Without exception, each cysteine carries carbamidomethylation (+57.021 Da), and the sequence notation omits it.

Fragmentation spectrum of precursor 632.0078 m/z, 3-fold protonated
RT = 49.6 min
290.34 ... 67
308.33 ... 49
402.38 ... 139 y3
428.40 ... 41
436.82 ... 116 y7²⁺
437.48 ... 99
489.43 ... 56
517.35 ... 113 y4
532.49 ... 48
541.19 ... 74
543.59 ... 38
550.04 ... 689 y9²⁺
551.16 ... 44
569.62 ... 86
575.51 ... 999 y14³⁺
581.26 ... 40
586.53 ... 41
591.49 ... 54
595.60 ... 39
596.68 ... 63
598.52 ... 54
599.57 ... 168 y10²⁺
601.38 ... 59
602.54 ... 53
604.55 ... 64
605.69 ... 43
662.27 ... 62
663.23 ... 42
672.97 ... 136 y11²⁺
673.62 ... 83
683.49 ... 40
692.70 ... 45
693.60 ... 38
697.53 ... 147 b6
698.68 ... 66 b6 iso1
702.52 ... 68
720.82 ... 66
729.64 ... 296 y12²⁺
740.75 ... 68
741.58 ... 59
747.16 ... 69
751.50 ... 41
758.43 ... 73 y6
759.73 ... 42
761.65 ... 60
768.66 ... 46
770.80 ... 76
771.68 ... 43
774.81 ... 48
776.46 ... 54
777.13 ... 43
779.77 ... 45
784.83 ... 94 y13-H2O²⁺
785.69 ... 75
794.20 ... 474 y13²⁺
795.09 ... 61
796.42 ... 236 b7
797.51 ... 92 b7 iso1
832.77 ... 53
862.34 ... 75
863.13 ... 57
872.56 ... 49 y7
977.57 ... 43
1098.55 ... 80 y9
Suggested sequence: GIHELFVPENKLDQVR
Probability: 99%
PTMs: none
Error: -4.9 ppm
Intensity explained: 60%
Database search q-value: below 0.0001
Protein match: 3'-phosphoadenosine 5'-phosphosulfate synthase 2 (PAPSS2, A0AAA9SQ55)
Taxon: Bos taurus
Measured neutral mass: 1893.002 Da
Residues the ladder does not order: G1-I2, P8-E9, K11-L12, Q14-R16

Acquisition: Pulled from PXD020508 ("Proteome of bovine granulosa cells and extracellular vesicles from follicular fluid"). The specimen is from Bos taurus. The sample: material: granulosa cells; setting: small antral follicles 3-6 mm; extract: SDS-PAGE 10 bands, in-gel trypsin digest. Peptides were produced with trypsin as the protease. Instrument of acquisition: LTQ Orbitrap Velos. Fragment tolerance: 0.5 m/z.